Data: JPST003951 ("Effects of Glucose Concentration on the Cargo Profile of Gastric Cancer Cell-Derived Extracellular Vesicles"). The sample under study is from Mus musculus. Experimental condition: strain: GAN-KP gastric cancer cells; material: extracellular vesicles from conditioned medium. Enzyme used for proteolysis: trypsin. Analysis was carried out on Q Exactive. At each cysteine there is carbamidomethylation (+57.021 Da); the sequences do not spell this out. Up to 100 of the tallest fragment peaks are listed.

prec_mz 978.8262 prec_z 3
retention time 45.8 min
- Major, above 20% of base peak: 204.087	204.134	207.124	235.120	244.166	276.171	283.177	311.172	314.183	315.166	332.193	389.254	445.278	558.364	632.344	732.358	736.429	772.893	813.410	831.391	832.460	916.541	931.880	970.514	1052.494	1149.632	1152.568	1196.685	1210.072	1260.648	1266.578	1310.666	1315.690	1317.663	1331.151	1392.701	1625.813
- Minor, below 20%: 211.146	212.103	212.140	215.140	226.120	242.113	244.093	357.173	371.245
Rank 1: KFIQDSIFGLCPHMTEDNKDLIQGK
Match probability: 90%
Could also be: -
Calculated mass: 2933.4415 Da | Mass error: +5.2 ppm | Explained intensity: 53% | From protein: Protein disulfide-isomerase A3 (Pdia3, P27773) | Residues: 234-258 | Measured neutral mass: 2933.457 Da | Order not fixed by the main ion series: K1-F2, Q4-D5, S6-I7, F8-L10, P12-M14, T15-D20, G24-K25
Marked peaks:
y2 204.134
y3 332.193
y4 445.278
y5 558.364
y11 1260.648
y14 1625.813
y14++ 813.410
b2 276.171
b3 389.254
b5 632.344
b7 832.460
b10 1149.632
y3-H2O 314.183
y3-NH3 315.166
b3-H2O 371.245
int(PH-CO) 207.124
int(PH) 235.120
int(QD) 244.093